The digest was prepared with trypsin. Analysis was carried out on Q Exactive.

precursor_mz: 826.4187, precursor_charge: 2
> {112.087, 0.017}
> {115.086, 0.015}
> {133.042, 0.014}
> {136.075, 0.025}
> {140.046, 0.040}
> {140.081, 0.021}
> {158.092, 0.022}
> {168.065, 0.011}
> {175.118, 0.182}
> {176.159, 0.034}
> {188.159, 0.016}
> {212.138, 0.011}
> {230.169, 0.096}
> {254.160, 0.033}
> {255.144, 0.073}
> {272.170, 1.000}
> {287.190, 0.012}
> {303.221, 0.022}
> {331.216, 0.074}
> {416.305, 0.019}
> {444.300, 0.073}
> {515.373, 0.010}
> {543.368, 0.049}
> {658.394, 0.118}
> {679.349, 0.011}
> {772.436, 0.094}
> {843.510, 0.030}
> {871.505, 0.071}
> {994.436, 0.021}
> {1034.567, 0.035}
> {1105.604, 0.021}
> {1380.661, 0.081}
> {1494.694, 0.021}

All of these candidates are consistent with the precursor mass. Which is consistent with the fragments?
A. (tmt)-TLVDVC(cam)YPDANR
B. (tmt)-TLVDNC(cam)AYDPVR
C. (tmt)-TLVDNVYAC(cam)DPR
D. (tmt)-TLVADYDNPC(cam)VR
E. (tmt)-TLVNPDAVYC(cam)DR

Choose C, (tmt)-TLVDNVYAC(cam)DPR. Totals of matched b and y ions: 6 for A, 7 for B, 12 for C, 4 for D and 4 for E.

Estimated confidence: near certain
Explained peaks: 112.087 Imm-R-NH3, 133.042 Imm-C(cam), 136.075 Imm-Y, 158.092 y1-NH3, 175.118 y1, 230.169 tag ion, 254.160 y2-H2O, 255.144 y2-NH3, 272.170 y2, 303.221 a1, 331.216 b1, 416.305 a2, 444.300 b2, 515.373 a3, 543.368 b3, 658.394 b4, 772.436 b5, 843.510 a6, 871.505 b6, 994.436 y8, 1034.567 b7, 1105.604 b8, 1380.661 b10